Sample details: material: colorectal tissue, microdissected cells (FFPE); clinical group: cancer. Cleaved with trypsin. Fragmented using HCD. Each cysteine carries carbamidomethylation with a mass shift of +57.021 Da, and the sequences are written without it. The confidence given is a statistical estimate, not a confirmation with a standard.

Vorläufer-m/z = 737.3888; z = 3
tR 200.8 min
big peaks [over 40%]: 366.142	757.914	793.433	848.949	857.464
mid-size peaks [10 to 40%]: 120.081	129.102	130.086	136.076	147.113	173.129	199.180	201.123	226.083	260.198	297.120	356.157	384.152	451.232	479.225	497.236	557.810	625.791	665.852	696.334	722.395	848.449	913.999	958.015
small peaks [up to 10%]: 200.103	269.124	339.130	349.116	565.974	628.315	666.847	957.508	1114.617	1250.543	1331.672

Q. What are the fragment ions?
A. 129.102 is y1-H2O; 130.086 is y1-NH3; 147.113 is y1; 173.129 is SL-CO internal; 200.103 is QA internal; 201.123 is SL internal; 226.083 is b2; 260.198 is y2; 269.124 is a3; 297.120 is b3; 356.157 is a4; 366.142 is b4-H2O; 384.152 is b4; 479.225 is b5-H2O; 497.236 is b5; 557.810 is y10²⁺; 665.852 is y12²⁺; 696.334 is b7; 722.395 is y13²⁺; 757.914 is y14²⁺; 793.433 is y15²⁺; 848.449 is y16-H2O²⁺; 848.949 is y16-NH3²⁺; 857.464 is y16²⁺; 913.999 is y17²⁺; 1114.617 is y10

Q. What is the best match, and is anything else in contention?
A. [Gln->pyro-Glu]-QNASLQAAITDAEQRGELALK
Probability: 99%

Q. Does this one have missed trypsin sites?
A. No cut occurred after R15, so the count is 1.

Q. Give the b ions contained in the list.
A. b2, b3, b4, b5 and b7.

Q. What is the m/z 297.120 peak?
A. m/z 297.120 represents b3, namely the first 3 residues (QNA), charge 1+.

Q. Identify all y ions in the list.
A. y1, y2, y10, y12, y13, y14, y15, y16 and y17.